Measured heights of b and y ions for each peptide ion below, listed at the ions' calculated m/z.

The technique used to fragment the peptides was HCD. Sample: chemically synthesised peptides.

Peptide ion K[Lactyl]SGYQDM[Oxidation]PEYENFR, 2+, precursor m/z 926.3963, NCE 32
1. 175.119 | 52 [y1]
2. 288.155 | 27 [b2]
3. 322.187 | 1 [y2]
4. 345.177 | 41 [b3]
5. 436.230 | 16 [y3]
6. 508.240 | 7 [b4]
7. 565.273 | 27 [y4]
8. 636.299 | 5 [b5]
9. 644.264 | 2 [b10^2]
10. 728.336 | 12 [y5]
11. 751.326 | 17 [b6]
12. 754.312 | 3 [y11^2]
13. 857.379 | 3 [y6]
14. 898.361 | 5 [b7]
15. 954.432 | 100 [y7]
16. 1101.467 | 11 [y8]
17. 1216.494 | 8 [y9]
18. 1344.552 | 9 [y10]
19. 1564.637 | 5 [y12]

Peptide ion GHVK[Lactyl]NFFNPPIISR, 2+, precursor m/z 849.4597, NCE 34
1. 175.119 | 25 [y1]
2. 195.088 | 100 [b2]
3. 262.151 | 13 [y2]
4. 294.156 | 48 [b3]
5. 375.235 | 9 [y3]
6. 488.319 | 2 [y4]
7. 494.272 | 16 [b4]
8. 585.372 | 7 [y5]
9. 608.315 | 8 [b5]
10. 682.425 | 65 [y6]
11. 755.383 | 10 [b6]
12. 796.468 | 21 [y7]
13. 820.949 | 4 [y13^2]
14. 902.452 | 4 [b7]
15. 943.536 | 29 [y8]
16. 1016.495 | 8 [b8]
17. 1090.604 | 22 [y9]
18. 1204.647 | 52 [y10]
19. 1404.763 | 58 [y11]
20. 1503.832 | 32 [y12]

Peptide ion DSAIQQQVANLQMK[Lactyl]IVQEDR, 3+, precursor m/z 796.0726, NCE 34
1. 175.119 | 100 [y1]
2. 203.066 | 6 [b2]
3. 274.103 | 51 [b3]
4. 290.146 | 18 [y2]
5. 387.187 | 16 [b4]
6. 419.188 | 54 [y3]
7. 515.246 | 7 [b5]
8. 547.247 | 35 [y4]
9. 643.305 | 7 [b6]
10. 646.315 | 70 [y5]
11. 759.400 | 55 [y6]
12. 771.363 | 7 [b7]
13. 870.432 | 11 [b8]
14. 959.516 | 42 [y7]
15. 1090.556 | 58 [y8]
16. 1218.615 | 33 [y9]
17. 1331.699 | 11 [y10]
18. 1516.779 | 8 [y12]

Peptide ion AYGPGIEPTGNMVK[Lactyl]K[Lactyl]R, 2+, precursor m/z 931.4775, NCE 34
1. 175.119 | 9 [y1]
2. 235.108 | 2 [b2]
3. 292.129 | 2 [b3]
4. 375.235 | 4 [y2]
5. 446.203 | 4 [b5]
6. 559.287 | 3 [b6]
7. 575.351 | 8 [y3]
8. 587.816 | 4 [y9^2]
9. 652.337 | 1 [y10^2]
10. 674.420 | 4 [y4]
11. 688.330 | 2 [b7]
12. 785.917 | 4 [y13^2]
13. 805.460 | 4 [y5]
14. 814.427 | 2 [y14^2]
15. 919.503 | 3 [y6]
16. 976.524 | 8 [y7]
17. 1077.572 | 6 [y8]
18. 1174.625 | 100 [y9]
19. 1303.667 | 38 [y10]
20. 1416.751 | 4 [y11]
21. 1473.773 | 6 [y12]
22. 1570.826 | 2 [y13]
23. 1627.847 | 2 [y14]

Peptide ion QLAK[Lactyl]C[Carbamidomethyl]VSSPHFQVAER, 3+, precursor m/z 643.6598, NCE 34
1. 175.119 | 100 [y1]
2. 242.150 | 34 [b2]
3. 313.187 | 32 [b3]
4. 375.199 | 20 [y3]
5. 375.201 | 20 [y6^2]
6. 443.730 | 28 [y7^2]
7. 474.267 | 16 [y4]
8. 492.257 | 25 [y8^2]
9. 579.289 | 44 [y10^2]
10. 602.326 | 44 [y5]
11. 708.838 | 28 [y12^2]
12. 749.394 | 49 [y6]
13. 859.434 | 8 [b7]
14. 886.453 | 12 [y7]
15. 983.506 | 53 [y8]
16. 1070.538 | 20 [y9]
17. 1157.570 | 35 [y10]
18. 1180.578 | 9 [b10]

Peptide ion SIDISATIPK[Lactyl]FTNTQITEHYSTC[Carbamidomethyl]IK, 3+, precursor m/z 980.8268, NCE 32
1. 147.113 | 14 [y1]
2. 201.123 | 57 [b2]
3. 260.197 | 8 [y2]
4. 316.150 | 100 [b3]
5. 429.234 | 39 [b4]
6. 454.718 | 2 [y7^2]
7. 516.266 | 8 [b5]
8. 521.275 | 1 [y4]
9. 569.763 | 7 [y9^2]
10. 688.351 | 8 [b7]
11. 690.335 | 2 [y11^2]
12. 771.371 | 8 [y6]
13. 797.880 | 6 [y13^2]
14. 845.438 | 2 [b15^2]
15. 898.488 | 1 [b9]
16. 921.938 | 2 [y15^2]
17. 1085.555 | 1 [b19^2]
18. 1261.126 | 3 [b22^2]

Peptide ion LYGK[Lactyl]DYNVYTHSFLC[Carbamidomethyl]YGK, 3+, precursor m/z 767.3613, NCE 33
1. 147.113 | 82 [y1]
2. 204.134 | 99 [y2]
3. 277.155 | 68 [b2]
4. 334.176 | 11 [b3]
5. 367.198 | 100 [y3]

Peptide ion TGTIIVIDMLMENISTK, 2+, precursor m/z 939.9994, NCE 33
1. 147.113 | 14 [y1]
2. 159.076 | 16 [b2]
3. 248.160 | 12 [y2]
4. 260.124 | 100 [b3]
5. 335.193 | 51 [y3]
6. 373.208 | 78 [b4]
7. 448.277 | 23 [y4]
8. 486.292 | 42 [b5]
9. 562.320 | 50 [y5]
10. 585.361 | 20 [b6]
11. 691.362 | 40 [y6]
12. 698.445 | 4 [b7]
13. 813.472 | 7 [b8]
14. 822.403 | 52 [y7]
15. 935.487 | 33 [y8]
16. 944.512 | 4 [b9]
17. 1066.527 | 37 [y9]
18. 1181.554 | 78 [y10]
19. 1294.638 | 89 [y11]
20. 1393.707 | 79 [y12]
21. 1506.791 | 34 [y13]
22. 1619.875 | 2 [y14]

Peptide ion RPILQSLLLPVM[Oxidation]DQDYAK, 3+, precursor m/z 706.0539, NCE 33
1. 147.113 | 16 [y1]
2. 218.150 | 7 [y2]
3. 348.214 | 8 [b6^2]
4. 381.213 | 13 [y3]
5. 404.756 | 8 [b7^2]
6. 461.298 | 7 [b8^2]
7. 480.329 | 6 [b4]
8. 496.240 | 11 [y4]
9. 541.745 | 56 [y9^2]
10. 598.287 | 9 [y10^2]
11. 608.388 | 5 [b5]
12. 624.299 | 10 [y5]
13. 695.420 | 38 [b6]
14. 739.326 | 13 [y6]
15. 808.504 | 82 [b7]
16. 886.361 | 22 [y7]
17. 921.588 | 100 [b8]
18. 985.430 | 12 [y8]
19. 1034.672 | 56 [b9]
20. 1082.482 | 79 [y9]
21. 1195.566 | 8 [y10]